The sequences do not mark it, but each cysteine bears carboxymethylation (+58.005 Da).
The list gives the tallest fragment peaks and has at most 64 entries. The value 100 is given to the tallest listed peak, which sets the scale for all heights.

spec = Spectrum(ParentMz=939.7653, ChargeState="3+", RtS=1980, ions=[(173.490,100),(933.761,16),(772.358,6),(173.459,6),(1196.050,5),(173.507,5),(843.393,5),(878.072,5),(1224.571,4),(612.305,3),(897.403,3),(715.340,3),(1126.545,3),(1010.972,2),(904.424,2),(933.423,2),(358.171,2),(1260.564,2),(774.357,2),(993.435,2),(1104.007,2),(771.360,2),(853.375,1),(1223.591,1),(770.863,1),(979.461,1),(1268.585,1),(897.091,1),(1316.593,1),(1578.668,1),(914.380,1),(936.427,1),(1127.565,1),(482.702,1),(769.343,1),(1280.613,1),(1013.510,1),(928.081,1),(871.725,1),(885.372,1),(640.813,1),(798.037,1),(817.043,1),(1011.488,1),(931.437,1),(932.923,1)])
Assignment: QGPSGPSGERGPP[+15.9949]GP[+15.9949]M[+15.9949]GPP[+15.9949]GLAGP[+15.9949]PGESGR (confidence 0.30) or QGPSGPSGERGP[+15.9949]PGP[+15.9949]M[+15.9949]GPP[+15.9949]GLAGPP[+15.9949]GESGR (confidence 0.30) or another sequence or form (confidence 0.40)
Observed mass: 2816.274 Da
Assigned peaks (top candidate): 715.340 (y7) | 358.171 (y7++) | 772.358 (y8) | 843.393 (y9) | 1013.510 (y11) | 1126.545 (y12) | 1223.591 (y13) | 612.305 (y13++) | 1280.613 (y14) | 640.813 (y14++) | 770.863 (y16++) | 904.424 (y19++) | 932.923 (y20++) | 1010.972 (y21++) | 1104.007 (y23++) | 1196.050 (y25++) | 1224.571 (y26++) | 1316.593 (y28++) | 878.072 (y28+++) | 769.343 (b16++) | 936.427 (b10-NH3) | 993.435 (b11-NH3) | 1260.564 (b14-NH3) | 933.761 (prec-H2O+++) | 771.360 (y16++ iso1) | 933.423 (y20++ iso1)

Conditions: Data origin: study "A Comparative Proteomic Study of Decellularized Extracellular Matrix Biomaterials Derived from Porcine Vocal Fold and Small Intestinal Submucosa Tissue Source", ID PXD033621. Sample organism: Sus scrofa. Sample conditions: material: small intestinal submucosa; treatment: decellularized (commercial). Enzymatic digestion was performed using trypsin. Mass spectrometer used: Orbitrap Fusion.